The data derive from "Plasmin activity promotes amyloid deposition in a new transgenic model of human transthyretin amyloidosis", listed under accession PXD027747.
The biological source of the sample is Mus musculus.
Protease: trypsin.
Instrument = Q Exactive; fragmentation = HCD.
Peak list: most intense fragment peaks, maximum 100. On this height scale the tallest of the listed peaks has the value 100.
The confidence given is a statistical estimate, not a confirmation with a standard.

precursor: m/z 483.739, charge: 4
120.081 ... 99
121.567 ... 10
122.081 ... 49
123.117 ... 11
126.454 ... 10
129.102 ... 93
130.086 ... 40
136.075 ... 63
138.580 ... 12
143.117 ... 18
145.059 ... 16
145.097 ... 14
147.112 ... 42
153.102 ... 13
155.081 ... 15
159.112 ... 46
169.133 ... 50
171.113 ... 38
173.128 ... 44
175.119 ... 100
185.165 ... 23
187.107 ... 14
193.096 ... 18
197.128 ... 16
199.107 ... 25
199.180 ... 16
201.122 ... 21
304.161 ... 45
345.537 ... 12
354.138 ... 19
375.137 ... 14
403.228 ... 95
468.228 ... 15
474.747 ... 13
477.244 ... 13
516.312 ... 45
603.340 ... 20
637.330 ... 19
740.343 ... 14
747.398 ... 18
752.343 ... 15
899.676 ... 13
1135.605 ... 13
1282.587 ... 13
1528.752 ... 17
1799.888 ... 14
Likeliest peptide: TPVSEHVTKCCSGSLVER (90%)
Modified residues: none | Matched intensity: 30% | Bond coverage: 7 of 17 | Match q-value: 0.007 | Protein: Albumin (Alb, P07724) | Protein's organism: Mus musculus | Measured neutral mass: 1930.927 Da | Residues whose order the peaks leave open: T1-P2, V3-C11, S12-G13
Peak labels: a2 at 171.113; y1 at 175.119; b2 at 199.107; y2 at 304.161; int SEH at 354.138; y3 at 403.228; y4 at 516.312; y5 at 603.340; y7 at 747.398